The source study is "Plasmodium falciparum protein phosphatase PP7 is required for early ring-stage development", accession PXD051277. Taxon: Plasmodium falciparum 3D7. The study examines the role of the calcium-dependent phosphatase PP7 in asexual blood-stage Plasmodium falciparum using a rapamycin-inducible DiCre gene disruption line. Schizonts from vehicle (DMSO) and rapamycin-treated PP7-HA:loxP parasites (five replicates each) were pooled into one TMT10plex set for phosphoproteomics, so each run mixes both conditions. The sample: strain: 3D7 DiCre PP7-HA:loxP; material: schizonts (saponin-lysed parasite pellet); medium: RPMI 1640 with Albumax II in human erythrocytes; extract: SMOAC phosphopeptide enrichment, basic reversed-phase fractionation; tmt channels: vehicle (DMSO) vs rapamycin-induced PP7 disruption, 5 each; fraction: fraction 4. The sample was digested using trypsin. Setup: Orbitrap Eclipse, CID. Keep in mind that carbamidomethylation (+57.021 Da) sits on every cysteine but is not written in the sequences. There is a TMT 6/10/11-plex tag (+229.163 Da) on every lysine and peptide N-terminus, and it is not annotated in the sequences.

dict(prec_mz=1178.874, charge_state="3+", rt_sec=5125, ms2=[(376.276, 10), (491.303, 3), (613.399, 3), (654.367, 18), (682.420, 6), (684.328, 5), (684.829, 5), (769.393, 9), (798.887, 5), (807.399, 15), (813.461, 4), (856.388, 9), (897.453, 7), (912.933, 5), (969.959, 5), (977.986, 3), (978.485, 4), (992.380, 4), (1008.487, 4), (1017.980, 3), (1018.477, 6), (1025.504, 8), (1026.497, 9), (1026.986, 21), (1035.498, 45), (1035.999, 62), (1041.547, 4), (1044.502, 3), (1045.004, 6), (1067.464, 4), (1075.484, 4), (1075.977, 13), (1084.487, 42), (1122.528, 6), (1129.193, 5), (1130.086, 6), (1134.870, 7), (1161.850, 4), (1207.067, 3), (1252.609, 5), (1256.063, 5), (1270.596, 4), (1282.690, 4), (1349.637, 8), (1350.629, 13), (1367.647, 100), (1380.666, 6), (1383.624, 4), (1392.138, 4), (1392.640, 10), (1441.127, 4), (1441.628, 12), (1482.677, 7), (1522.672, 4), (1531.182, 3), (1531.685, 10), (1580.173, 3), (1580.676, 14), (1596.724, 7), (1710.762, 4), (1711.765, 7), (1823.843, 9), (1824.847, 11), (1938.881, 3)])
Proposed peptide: RINS(ph)MNNLQSEDLNNDPMNQQDYDK [very high, 99%]
Elemental formula: C136[13C]8H231N40[15N]2O55PS2; Monoisotopic mass: 3533.5958 Da; Matched intensity: 82%; Backbone bonds with an ion: 15 of 24; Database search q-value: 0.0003; Source protein: J domain-containing protein (PF3D7_1142100, Q8IHU4); Location: 569-593; Measured neutral mass: 3533.600 Da; Order taken from the database: R1-N3, S4-L8, S10-D12, M18-N19
Annotation:
376.276 → y1
491.303 → y2
654.367 → y3
769.393 → y4
897.453 → y5
1025.504 → y6
1270.596 → y8
1367.647 → y9
684.328 → y9^2
1482.677 → y10
1710.762 → y12
1823.843 → y13
613.399 → b3
1252.609 → b8
1380.666 → b9
1711.765 → b12
856.388 → b12^2
1824.847 → b13
912.933 → b13^2
1938.881 → b14
969.959 → b14^2
1084.487 → b16^2
1383.624 → b21^2
1441.127 → b22^2
1522.672 → b23^2
1580.173 → b24^2
1008.487 → y6-NH3
1122.528 → y7-NH3
1349.637 → y9-H2O
1350.629 → y9-NH3
682.420 → b4-H3PO4
813.461 → b5-H3PO4
1041.547 → b7-H3PO4
1282.690 → b9-H3PO4
807.399 → b12-H3PO4^2
977.986 → b15-H3PO4^2
1035.498 → b16-H3PO4^2
1075.484 → b16-H2O^2
1075.977 → b16-NH3^2
1392.138 → b22-H3PO4^2
1531.182 → b24-H3PO4^2
684.829 → y9^2+i
978.485 → b15-H3PO4^2+i
1035.999 → b16-H3PO4^2+i
1392.640 → b22-H3PO4^2+i
1441.628 → b22^2+i
1531.685 → b24-H3PO4^2+i